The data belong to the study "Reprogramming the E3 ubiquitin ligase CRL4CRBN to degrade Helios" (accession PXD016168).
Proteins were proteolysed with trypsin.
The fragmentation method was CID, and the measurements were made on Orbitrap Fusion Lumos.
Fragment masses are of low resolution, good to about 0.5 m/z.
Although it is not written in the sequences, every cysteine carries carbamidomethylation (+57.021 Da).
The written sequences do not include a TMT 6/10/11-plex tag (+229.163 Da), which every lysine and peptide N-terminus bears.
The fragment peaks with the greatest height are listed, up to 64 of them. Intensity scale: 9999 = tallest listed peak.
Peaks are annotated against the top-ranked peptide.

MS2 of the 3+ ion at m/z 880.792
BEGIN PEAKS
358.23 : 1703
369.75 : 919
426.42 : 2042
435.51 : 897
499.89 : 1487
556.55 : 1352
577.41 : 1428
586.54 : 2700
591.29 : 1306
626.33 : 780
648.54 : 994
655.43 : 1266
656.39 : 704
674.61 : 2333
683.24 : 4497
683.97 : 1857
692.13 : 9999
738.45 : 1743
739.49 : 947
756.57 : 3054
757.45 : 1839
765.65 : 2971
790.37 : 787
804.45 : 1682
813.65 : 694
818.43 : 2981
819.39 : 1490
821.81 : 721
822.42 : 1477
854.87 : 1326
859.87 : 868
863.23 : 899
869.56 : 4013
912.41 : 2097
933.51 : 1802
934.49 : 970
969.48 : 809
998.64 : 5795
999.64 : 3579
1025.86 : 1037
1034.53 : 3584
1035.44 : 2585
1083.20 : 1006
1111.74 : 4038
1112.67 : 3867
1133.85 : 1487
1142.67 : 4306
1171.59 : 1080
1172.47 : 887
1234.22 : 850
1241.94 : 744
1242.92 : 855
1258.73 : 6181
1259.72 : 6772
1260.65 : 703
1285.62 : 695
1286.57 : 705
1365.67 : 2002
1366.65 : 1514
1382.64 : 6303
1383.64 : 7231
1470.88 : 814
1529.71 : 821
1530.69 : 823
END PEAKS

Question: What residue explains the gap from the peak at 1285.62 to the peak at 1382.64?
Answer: Taking the difference yields 97.02, in agreement with proline (P), residue mass 97.05.

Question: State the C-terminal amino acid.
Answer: Arginine (R).

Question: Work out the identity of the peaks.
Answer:
591.29  y5
818.43  y7
933.51  y8
1034.53  y9
1171.59  y10
586.54  y10(2+)
1285.62  y11
1382.64  y12
692.13  y12(2+)
1529.71  y13
765.65  y13(2+)
821.81  y14(2+)
358.23  b1
655.43  b4
756.57  b5
869.56  b6
435.51  b6(2+)
998.64  b7
1111.74  b8
556.55  b8(2+)
1258.73  b9
854.87  b13(2+)
912.41  b14(2+)
969.48  b15(2+)
1025.86  b16(2+)
577.41  y10-H2O(2+)
1365.67  y12-NH3
813.65  y14-NH3(2+)
738.45  b5-H2O
656.39  b4 M+1
757.45  b5 M+1
819.39  y7 M+1
934.49  y8 M+1
999.64  b7 M+1
1035.44  y9 M+1
1172.47  y10 M+1
1286.57  y11 M+1
1366.65  y12-NH3 M+1
1530.69  y13 M+1

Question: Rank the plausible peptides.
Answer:
- QPSLTLELFPNHTDNLNSSQR - secure

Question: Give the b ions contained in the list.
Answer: b1, b4, b5, b6, b7, b8, b9, b13, b14, b15 and b16.